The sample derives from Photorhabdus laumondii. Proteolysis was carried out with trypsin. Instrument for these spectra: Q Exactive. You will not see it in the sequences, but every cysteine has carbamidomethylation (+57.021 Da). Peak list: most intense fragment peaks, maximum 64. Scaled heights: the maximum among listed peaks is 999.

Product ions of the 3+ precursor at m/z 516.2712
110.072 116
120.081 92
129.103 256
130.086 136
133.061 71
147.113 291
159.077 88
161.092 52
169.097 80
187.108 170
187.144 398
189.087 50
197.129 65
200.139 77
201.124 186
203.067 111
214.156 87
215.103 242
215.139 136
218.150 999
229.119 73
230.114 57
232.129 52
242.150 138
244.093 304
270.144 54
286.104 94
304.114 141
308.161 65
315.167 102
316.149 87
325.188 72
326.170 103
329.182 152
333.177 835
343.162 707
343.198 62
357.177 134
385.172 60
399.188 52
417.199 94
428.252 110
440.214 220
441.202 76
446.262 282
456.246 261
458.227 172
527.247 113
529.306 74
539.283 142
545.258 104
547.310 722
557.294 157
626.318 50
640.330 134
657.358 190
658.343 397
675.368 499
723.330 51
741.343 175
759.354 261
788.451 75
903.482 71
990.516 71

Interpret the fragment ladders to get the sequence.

The precursor at m/z 516.2712, charge 3+, has a neutral mass of 1545.792 Da.

The y series is read from the C-terminus and starts from water plus a proton (19.018):
y1 147.113: +128.095 = K
y2 218.150: +71.037 = A
y3 333.177: +115.027 = tentatively D
y4 446.262: +113.085 = L/I
y5 547.310: +101.048 = T
y6 675.368: +128.058 = Q
y7 788.451: +113.083 = L/I
y8 903.482: +115.031 = D
y9 990.516: +87.034 = S
From the last y ion to the intact peptide (MH+): 556.28 = a gap (residues unknown)

The b-ion series, read from the N-terminus, with a start of 1.007 (one proton):
b2 215.103: +214.096 = a gap that could be D + V
b3 343.162: +128.059 = Q
b4 456.246: +113.084 = L/I
b5 557.294: +101.048 = T
b7 759.354: +202.060 = a gap that could be A + M, or D + S

These singly charged ions give only part of the sequence: [gap 214.096]QLTSDLQTL[gap 115.027]AK. Leu and Ile weigh the same, so both are written L.

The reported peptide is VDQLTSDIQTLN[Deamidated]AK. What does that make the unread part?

The gap of 214.096 is VD, calculated 214.095.
The gap of 115.027 is N[Deamidated], calculated 115.027.
The whole peptide comes to 1545.789 Da, against 1545.792 measured.

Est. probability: 0.99
Interpreted peaks: y1-H2O (129.103); y1-NH3 (130.086); y1 (147.113); int(TS-CO) (161.092); a2 (187.108); int(LT-CO) (187.144); int(TS) (189.087); int(LT-H2O) (197.129); y2-H2O (200.139); y2-NH3 (201.124); int(SD) (203.067); int(QL-CO) (214.156); b2 (215.103); int(LT) (215.139); y2 (218.150); int(DI) (229.119); int(QT) (230.114); int(QL) (242.150); int(DQ) (244.093); int(TSD-H2O) (286.104); int(TSD) (304.114); a3 (315.167); y3-NH3 (316.149); int(QLT-H2O) (325.188); y6-H2O^2 (329.182); y3 (333.177); b3 (343.162); int(QLT) (343.198); int(DQL) (357.177); int(LTSD) (417.199); y4-H2O (428.252); y4 (446.262); b4 (456.246); int(DQLT) (458.227); a5 (529.306); b5-H2O (539.283); y5 (547.310); b5 (557.294); b6-H2O (626.318); y6-H2O (657.358); y6-NH3 (658.343); y6 (675.368); b7-H2O (741.343); b7 (759.354); y7 (788.451); y8 (903.482); y9 (990.516)